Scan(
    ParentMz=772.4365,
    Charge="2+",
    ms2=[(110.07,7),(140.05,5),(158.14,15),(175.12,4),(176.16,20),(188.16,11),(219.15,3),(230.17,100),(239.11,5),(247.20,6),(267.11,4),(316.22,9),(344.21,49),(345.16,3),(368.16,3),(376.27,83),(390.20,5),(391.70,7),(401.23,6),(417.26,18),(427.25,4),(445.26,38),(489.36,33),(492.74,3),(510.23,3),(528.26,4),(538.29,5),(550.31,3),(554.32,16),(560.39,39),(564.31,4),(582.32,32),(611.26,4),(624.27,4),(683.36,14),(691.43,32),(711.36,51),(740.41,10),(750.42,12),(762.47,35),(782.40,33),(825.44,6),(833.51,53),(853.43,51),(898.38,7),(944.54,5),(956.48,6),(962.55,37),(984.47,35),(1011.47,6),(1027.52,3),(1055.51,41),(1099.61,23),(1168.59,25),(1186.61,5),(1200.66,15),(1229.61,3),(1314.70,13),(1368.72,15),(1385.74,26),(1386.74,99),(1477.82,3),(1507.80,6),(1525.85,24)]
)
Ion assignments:
376.27: y1
489.36: y2
560.39: y3
691.43: y4
762.47: y5
833.51: y6
962.55: y7
1099.61: y8
550.31: y8(2+)
1200.66: y9
344.21: b1
445.26: b2
582.32: b3
711.36: b4
782.40: b5
391.70: b5(2+)
853.43: b6
984.47: b7
492.74: b7(2+)
1055.51: b8
528.26: b8(2+)
1168.59: b9
944.54: y7-18
427.25: b2-18
564.31: b3-18
316.22: a1
554.32: a3
683.36: a4
825.44: a6
956.48: a7
1027.52: a8
239.11: int TH
267.11: int HE
345.16: int AAMA
368.16: int THE
110.07: Imm-H
230.17: cleaved tag
Putative peptide: [TMT6plex]-NTHEAAMAIK[TMT6plex] (0.99)
PTMs: a TMT 6/10/11-plex tag on the N-terminus and a TMT 6/10/11-plex tag on K10
Calculated monoisotopic mass: 1542.8594 Da
Precursor mass error: -0.6 ppm
Matched intensity: 73%
Backbone bonds with an ion: 9 of 9
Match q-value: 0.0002
Species: Nematostella vectensis
Measured neutral mass: 1542.858 Da
Order taken from the database: none

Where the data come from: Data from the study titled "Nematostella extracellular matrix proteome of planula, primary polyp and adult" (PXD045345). The material is from Nematostella vectensis. The sample: material: decellularized mesoglea (extracellular matrix). The digest was prepared with trypsin. The experiment used Q Exactive as its mass spectrometer.